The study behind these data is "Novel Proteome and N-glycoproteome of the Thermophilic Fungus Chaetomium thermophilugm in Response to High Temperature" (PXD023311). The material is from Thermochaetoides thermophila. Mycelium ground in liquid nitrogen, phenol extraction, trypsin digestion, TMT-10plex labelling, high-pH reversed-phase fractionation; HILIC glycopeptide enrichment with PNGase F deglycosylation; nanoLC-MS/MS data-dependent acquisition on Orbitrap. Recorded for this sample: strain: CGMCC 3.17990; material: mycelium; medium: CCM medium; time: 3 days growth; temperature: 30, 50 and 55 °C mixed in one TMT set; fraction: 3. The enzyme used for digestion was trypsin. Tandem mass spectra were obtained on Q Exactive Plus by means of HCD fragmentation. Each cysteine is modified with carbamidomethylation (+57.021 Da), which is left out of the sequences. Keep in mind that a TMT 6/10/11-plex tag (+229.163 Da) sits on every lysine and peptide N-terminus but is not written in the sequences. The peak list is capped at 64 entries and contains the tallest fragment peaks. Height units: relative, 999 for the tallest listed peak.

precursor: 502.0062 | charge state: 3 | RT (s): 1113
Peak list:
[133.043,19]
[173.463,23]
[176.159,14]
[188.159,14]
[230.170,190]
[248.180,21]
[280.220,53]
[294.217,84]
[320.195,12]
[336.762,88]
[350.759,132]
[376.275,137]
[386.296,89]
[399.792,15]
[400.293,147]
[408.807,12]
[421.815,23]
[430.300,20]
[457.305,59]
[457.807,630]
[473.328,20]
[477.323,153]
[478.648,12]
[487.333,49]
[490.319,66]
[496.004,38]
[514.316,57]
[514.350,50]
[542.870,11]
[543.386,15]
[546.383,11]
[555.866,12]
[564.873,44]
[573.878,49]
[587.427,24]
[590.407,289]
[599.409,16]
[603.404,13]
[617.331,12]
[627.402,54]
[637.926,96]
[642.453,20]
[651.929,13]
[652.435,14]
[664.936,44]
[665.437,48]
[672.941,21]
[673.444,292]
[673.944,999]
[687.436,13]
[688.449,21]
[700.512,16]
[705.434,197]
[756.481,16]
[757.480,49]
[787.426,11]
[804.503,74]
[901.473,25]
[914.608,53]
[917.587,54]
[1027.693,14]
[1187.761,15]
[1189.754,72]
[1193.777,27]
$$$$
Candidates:
- KLVDITK - very high
Modified residues: only the fixed ones | Elemental formula: C61[13C]12H129N12[15N]3O17 | Theoretical neutral mass: 1503.0005 Da | Cleavages seen: 6 of 6 | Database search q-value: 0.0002 | Protein's organism: Chaetomium thermophilum
Annotation: 230.170 whole tag | 294.217 b(1)(2+) | 350.759 b(2)(2+) | 376.275 y(1) | 400.293 b(3)(2+) | 457.807 b(4)(2+) | 477.323 y(2) | 496.004 precursor-H2O(3+) | 514.350 b(5)(2+) | 555.866 b(6)-H2O(2+) | 564.873 b(6)(2+) | 587.427 b(1) | 590.407 y(3) | 700.512 b(2) | 705.434 y(4) | 804.503 y(5) | 914.608 b(4) | 917.587 y(6) | 1027.693 b(5)